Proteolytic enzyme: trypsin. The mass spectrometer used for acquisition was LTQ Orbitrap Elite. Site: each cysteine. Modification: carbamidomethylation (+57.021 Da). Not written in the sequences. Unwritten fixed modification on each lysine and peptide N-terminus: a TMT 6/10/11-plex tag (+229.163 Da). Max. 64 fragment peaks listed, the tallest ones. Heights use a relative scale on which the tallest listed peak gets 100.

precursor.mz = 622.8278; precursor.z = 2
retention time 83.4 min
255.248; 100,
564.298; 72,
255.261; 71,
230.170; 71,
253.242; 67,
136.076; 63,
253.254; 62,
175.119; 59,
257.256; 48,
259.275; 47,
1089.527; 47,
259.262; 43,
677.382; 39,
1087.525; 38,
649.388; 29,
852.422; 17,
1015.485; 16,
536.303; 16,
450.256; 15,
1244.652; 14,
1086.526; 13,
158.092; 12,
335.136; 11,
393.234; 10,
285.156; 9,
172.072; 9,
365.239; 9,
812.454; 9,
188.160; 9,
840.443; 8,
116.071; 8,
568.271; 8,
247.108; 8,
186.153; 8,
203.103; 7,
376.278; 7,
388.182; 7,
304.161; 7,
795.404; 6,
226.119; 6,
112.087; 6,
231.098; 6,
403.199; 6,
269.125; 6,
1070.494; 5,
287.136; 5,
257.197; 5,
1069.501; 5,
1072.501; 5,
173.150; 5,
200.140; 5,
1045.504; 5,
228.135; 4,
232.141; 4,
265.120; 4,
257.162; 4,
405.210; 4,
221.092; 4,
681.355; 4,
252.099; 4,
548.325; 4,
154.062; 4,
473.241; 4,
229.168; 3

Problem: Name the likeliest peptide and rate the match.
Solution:
* YGNLYTER - almost certain

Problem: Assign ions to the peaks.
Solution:
y1	175.119
y2	304.161
y3	405.210
y4	568.271
y5	681.355
y6	795.404
y7	852.422
b1	393.234
b2	450.256
b3	564.298
b4	677.382
b5	840.443
y1-NH3	158.092
y2-NH3	287.136
y3-NH3	388.182
a1	365.239
a3	536.303
a4	649.388
a5	812.454
precursor	1244.652
int(GNL)	285.156
imm. R-NH3	112.087
imm. Y	136.076
tag ion	230.170

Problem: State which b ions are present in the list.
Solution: b1, b2, b3, b4 and b5.